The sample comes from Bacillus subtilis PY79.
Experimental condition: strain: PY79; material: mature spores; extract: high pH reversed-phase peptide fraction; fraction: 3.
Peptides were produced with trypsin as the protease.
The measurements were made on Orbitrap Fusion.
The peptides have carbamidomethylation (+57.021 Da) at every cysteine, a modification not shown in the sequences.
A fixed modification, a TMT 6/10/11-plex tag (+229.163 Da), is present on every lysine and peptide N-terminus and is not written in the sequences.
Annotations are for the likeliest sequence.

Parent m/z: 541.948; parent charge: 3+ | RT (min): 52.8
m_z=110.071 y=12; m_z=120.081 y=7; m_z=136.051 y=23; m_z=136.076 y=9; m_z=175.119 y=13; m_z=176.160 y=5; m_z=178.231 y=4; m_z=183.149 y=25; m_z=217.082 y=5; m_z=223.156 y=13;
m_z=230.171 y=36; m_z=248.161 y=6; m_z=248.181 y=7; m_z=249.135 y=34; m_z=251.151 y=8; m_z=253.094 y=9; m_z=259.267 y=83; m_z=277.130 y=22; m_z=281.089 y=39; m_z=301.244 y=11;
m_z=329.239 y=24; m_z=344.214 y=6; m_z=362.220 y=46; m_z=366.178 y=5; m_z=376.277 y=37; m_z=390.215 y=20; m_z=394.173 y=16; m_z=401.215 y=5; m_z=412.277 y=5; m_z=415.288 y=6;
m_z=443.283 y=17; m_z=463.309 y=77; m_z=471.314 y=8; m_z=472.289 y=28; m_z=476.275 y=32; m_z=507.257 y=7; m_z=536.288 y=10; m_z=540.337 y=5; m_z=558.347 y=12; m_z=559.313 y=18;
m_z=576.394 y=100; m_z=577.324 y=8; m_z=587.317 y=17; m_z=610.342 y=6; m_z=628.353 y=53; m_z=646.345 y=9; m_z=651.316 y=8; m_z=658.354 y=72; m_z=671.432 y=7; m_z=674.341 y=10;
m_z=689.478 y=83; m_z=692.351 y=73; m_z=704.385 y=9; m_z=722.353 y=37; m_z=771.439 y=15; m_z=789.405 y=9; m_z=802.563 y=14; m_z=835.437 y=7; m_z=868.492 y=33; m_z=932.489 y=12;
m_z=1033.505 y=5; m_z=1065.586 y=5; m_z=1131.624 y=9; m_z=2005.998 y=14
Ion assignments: 175.119 -> y1+; 230.171 -> cleaved tag; 301.244 -> a1+; 329.239 -> b1+; 412.277 -> b2-CH4SO+; 472.289 -> y4-CH4SO+; 476.275 -> b2+; 536.288 -> y4+; 559.313 -> b3-H2O+; 577.324 -> b3+; 587.317 -> y5-CH4SO+; 628.353 -> b4-CH4SO+; 651.316 -> y5+; 658.354 -> y6-CH4SO+; 674.341 -> b4-H2O+; 692.351 -> b4+; 722.353 -> y6+; 771.439 -> y7-CH4SO+; 789.405 -> b5+; 835.437 -> y7+; 868.492 -> y8-CH4SO+; 932.489 -> y8+
Shortlist:
* VM[+15.9949]TDPIADM[+15.9949]LTR (confidence 0.99)
PTMs: oxidation on M2 and oxidation on M9
Bond coverage: 9 of 11
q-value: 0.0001
Protein match: Small ribosomal subunit protein uS8 (rpsH, P12879)
Position in protein: 2-13
Order not fixed by the main ion series: M9-T11